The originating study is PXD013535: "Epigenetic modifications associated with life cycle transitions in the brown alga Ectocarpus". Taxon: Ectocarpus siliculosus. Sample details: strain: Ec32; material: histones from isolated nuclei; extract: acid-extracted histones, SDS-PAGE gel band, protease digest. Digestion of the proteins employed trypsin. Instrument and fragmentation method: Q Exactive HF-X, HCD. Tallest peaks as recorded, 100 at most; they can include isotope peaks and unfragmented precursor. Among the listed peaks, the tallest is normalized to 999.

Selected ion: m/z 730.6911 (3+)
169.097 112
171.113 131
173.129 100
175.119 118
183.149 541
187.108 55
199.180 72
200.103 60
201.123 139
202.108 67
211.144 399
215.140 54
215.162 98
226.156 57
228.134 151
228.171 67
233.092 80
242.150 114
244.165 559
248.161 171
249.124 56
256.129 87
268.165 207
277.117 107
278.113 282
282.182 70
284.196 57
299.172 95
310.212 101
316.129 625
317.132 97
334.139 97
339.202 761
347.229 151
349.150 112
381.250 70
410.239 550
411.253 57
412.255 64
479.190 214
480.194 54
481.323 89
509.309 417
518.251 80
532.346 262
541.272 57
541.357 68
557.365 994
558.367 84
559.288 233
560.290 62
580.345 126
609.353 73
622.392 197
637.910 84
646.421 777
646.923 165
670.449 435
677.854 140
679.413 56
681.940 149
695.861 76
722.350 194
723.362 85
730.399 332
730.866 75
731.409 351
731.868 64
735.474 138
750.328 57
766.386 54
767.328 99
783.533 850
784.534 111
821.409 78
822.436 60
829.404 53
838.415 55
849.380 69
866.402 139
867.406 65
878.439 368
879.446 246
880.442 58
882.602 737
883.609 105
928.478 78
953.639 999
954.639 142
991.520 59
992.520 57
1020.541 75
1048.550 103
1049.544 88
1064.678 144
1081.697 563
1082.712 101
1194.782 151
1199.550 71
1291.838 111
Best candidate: YNAPASYVFEGIGVYPW[+31.9898]PK, probability 0.40
Neutral mass: 2189.051 Da
Fragment annotation: 226.156 y2-H2O, 244.165 y2, 278.113 b2, 349.150 b3, 559.288 y4, 560.290 y4 iso1, 722.350 y5, 767.328 b7, 821.409 y6, 849.380 b8-NH3, 866.402 b8, 867.406 b8 iso1, 878.439 y7, 879.446 y7 iso1, 880.442 y7 iso2, 991.520 y8, 992.520 y8 iso1, 1048.550 y9, 1049.544 y9 iso1